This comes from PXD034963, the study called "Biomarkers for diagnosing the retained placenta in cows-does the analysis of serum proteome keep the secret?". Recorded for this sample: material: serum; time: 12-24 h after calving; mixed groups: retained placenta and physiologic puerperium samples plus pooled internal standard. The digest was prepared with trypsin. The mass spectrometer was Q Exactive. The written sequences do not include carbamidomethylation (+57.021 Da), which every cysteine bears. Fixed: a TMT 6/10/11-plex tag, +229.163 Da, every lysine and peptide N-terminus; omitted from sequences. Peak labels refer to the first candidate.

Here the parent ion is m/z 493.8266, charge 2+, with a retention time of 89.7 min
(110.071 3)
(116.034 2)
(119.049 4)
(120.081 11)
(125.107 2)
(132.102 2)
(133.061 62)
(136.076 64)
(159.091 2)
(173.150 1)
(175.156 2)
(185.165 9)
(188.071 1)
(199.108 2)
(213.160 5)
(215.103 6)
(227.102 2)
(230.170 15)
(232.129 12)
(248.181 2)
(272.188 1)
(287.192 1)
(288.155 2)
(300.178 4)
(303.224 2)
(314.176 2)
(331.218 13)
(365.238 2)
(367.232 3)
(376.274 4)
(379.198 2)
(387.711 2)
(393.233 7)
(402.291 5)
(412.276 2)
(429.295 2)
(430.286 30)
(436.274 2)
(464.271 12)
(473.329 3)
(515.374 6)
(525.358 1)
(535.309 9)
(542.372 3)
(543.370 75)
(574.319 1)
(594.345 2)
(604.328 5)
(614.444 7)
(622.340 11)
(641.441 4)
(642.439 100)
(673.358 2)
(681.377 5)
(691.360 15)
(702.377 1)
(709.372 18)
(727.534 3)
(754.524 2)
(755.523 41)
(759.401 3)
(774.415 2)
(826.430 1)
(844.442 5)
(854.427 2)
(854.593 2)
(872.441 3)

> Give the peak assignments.
116.034  y1-NH3
133.061  y1
185.165  internal VL-CO
213.160  internal VL
215.103  y2-NH3
230.170  cleaved tag
232.129  y2
303.224  a1
331.218  b1
402.291  a2
412.276  b2-H2O
430.286  b2
515.374  a3
525.358  b3-H2O
543.370  b3
614.444  a4
642.439  b4
755.523  b5
854.593  b6

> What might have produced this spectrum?
#1 TVLVLVN (0.99)

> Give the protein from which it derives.
Antithrombin-III (SERPINC1, P41361), residues 244 to 250; it is shared, with other genes numbering 12.

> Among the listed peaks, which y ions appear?
y1 and y2.